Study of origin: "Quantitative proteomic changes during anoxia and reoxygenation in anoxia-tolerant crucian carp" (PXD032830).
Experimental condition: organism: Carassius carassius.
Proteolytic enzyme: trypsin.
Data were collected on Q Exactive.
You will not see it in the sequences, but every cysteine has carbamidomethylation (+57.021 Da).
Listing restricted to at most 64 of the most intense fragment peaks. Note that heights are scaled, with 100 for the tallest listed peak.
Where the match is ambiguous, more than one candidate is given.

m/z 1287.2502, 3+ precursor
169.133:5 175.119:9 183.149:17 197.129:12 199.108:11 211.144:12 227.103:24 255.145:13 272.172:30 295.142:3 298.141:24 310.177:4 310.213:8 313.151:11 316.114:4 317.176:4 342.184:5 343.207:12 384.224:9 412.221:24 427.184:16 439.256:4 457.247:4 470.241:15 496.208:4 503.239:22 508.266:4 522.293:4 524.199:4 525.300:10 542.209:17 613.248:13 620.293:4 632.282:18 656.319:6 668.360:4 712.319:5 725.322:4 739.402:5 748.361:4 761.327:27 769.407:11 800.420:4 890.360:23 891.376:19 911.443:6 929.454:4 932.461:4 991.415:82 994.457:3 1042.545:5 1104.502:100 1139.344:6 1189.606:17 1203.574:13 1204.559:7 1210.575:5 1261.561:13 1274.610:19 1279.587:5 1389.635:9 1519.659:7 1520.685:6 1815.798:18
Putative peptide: FMPIMQWLYFDAVECLPEAEDAVLTEEECAPR
Conf.: very strong
Other contenders: n/a
Modified residues: only the fixed ones; Precursor mass error: -0.0 ppm; Share of listed intensity explained: 72%; Cleavages seen: 16 of 31; Order not shown by the fragments: F1-M5, W7-Y9, F10-L16, P17-E20
Labelled peaks:
ion	m/z
y1	175.119
y2	272.172
y3	343.207
y4	503.239
y5	632.282
y6	761.327
y7	890.360
y8	991.415
y8^2	496.208
y9	1104.502
y10	1203.574
y11	1274.610
y12	1389.635
y16	1815.798
b5	620.293
b6	748.361
b9	1210.575
y2-17	255.145
int(PI-28)	183.149
int(PE-28)	199.108
int(PI)	211.144
int(PE)	227.103
int(PEA)	298.141
int(AED)	316.114
int(MPI)	342.184
int(PEAE)	427.184
int(PIMQ)	470.241
int(PEAED)	542.209
int(PEAEDA)	613.248
int(PIMQW)	656.319
int(PIMQWL)	769.407